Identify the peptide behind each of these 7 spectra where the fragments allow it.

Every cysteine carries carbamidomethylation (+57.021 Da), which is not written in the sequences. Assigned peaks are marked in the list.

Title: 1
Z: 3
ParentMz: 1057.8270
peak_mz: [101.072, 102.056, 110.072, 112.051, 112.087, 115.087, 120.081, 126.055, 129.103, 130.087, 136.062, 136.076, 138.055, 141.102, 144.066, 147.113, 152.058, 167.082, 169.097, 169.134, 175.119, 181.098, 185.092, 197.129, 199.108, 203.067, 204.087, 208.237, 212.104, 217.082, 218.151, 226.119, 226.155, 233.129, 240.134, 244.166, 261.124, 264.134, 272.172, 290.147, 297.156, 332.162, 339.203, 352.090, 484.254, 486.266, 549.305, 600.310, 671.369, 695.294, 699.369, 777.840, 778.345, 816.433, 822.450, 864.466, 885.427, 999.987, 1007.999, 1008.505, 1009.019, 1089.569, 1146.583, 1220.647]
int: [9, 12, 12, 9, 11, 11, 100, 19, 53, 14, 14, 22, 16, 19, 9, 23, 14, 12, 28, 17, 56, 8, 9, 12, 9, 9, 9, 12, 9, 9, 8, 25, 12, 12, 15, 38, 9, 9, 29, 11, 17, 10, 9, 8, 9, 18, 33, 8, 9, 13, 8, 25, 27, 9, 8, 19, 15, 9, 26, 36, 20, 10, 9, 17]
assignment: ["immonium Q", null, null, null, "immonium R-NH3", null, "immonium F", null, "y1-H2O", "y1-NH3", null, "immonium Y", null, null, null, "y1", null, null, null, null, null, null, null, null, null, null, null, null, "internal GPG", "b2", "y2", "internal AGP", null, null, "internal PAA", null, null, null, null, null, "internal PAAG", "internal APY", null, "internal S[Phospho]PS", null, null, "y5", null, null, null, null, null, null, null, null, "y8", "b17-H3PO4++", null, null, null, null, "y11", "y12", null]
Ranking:
1. DTPAAGFS[Phospho]PRPQGLKS[Phospho]PSAGPGAPFAPYAAK (65%)
2. DTPAAGFSPRPQGLKS[Phospho]PS[Phospho]AGPGAPFAPYAAK (5%)
3. DT[Phospho]PAAGFSPRPQGLKS[Phospho]PSAGPGAPFAPYAAK (5%)
4. DTPAAGFS[Phospho]PRPQGLKSPS[Phospho]AGPGAPFAPYAAK (5%)
Protein match: mRNA 3'-end-processing protein rna-14 (rna-14, Q7S1Y0) | Observed mass: 3170.459 Da

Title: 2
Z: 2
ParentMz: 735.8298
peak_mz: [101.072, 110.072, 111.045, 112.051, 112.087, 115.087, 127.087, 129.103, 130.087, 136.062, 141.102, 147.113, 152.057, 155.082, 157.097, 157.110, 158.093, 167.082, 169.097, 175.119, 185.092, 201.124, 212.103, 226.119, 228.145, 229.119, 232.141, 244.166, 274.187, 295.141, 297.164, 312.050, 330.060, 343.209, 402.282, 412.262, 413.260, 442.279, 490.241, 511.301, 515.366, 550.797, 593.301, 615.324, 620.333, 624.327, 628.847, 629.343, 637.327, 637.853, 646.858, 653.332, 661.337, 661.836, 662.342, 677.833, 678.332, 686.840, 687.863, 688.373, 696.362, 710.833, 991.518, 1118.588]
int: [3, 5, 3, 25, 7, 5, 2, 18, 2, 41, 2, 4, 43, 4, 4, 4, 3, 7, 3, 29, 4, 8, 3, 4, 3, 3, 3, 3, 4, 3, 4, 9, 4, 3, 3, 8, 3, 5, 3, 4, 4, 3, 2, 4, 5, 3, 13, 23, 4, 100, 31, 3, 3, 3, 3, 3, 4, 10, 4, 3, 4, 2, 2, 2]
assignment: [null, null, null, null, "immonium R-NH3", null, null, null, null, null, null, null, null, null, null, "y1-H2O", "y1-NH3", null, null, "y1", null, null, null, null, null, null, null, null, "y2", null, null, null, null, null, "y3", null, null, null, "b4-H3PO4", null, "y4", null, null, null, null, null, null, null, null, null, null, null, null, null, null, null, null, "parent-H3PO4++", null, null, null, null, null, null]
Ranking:
1. RTYS[Phospho]SNS[Phospho]IKVR (30%)
2. RT[Phospho]YSSNS[Phospho]IKVR (20%)
3. RTYS[Phospho]S[Phospho]NSIKVR (15%)
4. RT[Phospho]YSS[Phospho]NSIKVR (10%)
Observed mass: 1469.645 Da

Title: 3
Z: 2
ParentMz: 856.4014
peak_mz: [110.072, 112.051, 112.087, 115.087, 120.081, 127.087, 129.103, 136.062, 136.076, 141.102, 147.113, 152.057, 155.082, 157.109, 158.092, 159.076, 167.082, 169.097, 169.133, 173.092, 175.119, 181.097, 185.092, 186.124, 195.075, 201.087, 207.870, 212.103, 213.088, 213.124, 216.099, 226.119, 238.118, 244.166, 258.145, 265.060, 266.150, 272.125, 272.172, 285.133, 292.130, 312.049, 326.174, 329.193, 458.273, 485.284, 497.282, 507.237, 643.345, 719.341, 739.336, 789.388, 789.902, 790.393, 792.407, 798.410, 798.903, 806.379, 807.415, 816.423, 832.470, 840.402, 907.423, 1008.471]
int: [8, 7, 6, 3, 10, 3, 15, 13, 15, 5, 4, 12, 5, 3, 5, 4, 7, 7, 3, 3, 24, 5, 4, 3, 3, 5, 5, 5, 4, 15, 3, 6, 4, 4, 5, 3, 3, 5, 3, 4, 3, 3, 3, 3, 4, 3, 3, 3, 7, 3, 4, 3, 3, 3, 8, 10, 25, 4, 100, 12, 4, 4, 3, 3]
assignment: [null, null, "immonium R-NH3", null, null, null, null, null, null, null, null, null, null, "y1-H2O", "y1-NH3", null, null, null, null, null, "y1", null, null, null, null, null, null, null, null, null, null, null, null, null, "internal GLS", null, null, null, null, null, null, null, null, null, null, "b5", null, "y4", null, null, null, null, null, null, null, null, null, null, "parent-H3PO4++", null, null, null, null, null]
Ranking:
1. RAGLSPAQIS[Phospho]GSMSNR (30%)
2. RAGLSPAQISGS[Phospho]MSNR (20%)
Observed mass: 1710.788 Da

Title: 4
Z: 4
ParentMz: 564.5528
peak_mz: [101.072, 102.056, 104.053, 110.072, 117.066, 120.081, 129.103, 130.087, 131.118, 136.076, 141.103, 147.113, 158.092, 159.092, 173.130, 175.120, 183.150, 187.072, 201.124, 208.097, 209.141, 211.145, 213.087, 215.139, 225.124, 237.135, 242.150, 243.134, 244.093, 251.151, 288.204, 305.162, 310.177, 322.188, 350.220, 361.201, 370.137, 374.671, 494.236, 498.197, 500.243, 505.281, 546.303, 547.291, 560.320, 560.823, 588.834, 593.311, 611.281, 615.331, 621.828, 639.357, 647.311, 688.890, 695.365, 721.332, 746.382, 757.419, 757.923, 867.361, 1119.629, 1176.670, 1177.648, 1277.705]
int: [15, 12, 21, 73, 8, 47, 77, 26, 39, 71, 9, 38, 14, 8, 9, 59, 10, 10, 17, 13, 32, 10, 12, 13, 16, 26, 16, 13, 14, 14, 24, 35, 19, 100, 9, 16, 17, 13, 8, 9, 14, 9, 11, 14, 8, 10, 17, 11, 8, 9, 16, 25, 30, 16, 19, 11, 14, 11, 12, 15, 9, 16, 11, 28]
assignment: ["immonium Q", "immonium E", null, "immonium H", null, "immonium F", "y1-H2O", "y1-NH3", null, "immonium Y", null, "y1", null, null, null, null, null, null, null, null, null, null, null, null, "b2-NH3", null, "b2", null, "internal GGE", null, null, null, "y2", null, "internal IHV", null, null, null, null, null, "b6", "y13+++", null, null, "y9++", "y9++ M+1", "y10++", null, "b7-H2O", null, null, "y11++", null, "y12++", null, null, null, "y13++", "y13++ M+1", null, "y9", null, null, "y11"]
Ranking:
1. IQGSGGEIHVTGPAFRPLQYK (90%)
Intensity explained: 45% | Protein match: D-xylose 1-dehydrogenase (NADP(+), D-xylono-1,5-lactone-forming) (NCU01704, Q1K5G9) | Observed mass: 2254.182 Da

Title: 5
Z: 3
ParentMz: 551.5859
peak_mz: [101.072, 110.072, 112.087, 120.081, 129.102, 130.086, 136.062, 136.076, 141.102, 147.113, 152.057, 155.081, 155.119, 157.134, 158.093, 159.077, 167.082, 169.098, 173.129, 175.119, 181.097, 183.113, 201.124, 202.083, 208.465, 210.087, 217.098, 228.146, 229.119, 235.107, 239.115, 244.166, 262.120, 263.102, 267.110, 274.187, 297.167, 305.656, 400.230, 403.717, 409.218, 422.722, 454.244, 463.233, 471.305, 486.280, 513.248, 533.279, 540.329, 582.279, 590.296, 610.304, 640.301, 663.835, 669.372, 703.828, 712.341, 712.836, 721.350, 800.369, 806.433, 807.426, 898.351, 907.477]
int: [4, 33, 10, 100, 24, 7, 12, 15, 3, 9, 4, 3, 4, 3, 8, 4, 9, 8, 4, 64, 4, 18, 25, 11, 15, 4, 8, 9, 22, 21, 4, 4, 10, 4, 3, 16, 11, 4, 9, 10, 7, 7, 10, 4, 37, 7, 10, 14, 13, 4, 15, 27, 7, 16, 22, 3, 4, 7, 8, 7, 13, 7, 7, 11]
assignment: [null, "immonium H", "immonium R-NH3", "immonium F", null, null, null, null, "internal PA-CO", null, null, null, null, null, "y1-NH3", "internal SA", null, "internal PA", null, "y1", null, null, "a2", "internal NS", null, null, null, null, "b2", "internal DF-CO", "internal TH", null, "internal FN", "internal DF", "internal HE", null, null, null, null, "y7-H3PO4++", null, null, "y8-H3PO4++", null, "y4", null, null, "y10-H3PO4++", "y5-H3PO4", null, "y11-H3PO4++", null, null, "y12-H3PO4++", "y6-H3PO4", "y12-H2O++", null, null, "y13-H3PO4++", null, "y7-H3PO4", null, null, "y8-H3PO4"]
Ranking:
1. IDFNSATHES[Phospho]PAKR (99%)
Intensity explained: 62% | Protein match: RanBD1 domain-containing protein (NCU06644, Q1K6W4) | Observed mass: 1651.736 Da

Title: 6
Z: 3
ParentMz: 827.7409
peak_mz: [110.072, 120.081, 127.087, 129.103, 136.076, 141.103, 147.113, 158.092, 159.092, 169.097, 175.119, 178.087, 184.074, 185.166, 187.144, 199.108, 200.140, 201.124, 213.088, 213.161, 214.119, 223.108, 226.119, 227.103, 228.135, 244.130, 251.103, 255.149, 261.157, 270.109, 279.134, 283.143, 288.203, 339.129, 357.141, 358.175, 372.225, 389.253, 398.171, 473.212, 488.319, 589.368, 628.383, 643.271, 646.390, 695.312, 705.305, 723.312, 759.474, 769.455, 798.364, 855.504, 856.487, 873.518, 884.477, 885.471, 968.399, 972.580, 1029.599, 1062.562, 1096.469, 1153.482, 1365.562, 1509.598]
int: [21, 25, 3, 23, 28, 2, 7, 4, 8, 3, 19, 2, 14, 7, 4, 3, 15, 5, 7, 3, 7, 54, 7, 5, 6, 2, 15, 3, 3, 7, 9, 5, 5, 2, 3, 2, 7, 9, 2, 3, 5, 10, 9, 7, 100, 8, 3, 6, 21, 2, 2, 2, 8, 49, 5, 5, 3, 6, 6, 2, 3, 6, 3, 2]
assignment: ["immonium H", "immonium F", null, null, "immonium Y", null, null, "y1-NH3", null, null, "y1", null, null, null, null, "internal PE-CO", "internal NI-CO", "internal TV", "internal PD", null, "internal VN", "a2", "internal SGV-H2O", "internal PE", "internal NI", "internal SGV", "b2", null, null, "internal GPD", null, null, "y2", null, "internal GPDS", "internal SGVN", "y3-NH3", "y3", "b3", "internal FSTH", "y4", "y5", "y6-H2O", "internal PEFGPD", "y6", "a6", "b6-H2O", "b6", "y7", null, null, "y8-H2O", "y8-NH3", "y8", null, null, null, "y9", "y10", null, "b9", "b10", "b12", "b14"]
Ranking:
1. SYFSTHPEFGPDSGVNIGTVTLR (99%)
Intensity explained: 82% | Protein match: dynamin GTPase (NCU01255, F5HC00) | Observed mass: 2480.201 Da

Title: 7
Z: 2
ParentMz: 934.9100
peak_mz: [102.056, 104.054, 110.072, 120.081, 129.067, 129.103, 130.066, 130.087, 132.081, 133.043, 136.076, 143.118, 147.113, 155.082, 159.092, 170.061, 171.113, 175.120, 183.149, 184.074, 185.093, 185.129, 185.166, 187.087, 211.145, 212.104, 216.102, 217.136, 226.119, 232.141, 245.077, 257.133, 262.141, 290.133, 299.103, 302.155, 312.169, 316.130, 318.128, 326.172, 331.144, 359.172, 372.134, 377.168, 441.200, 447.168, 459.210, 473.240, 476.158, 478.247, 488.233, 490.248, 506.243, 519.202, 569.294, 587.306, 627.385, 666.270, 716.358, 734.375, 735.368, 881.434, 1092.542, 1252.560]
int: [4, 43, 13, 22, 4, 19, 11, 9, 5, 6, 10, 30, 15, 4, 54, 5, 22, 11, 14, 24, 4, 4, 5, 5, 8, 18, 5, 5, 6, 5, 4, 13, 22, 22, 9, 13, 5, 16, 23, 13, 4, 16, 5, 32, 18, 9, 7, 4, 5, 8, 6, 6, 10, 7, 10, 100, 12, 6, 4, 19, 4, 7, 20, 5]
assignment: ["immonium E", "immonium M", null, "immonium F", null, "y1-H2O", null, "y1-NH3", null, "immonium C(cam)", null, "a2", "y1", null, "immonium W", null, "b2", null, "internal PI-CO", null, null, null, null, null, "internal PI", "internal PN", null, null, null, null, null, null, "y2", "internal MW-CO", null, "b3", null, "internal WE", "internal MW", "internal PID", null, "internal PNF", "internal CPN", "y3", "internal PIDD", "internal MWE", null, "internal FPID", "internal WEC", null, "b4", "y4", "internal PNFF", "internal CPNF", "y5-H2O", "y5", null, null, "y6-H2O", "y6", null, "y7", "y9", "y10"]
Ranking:
1. GIMWECPNFFPIDDK (90%)
Intensity explained: 77% | Protein match: beta-fructofuranosidase (inv, Q1K7I2) | Observed mass: 1867.805 Da

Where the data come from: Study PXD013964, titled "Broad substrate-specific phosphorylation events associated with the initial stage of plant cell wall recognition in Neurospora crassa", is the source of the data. The analysed material came from Neurospora crassa. Proteins were digested with trypsin. Tandem mass spectra were obtained on Q Exactive.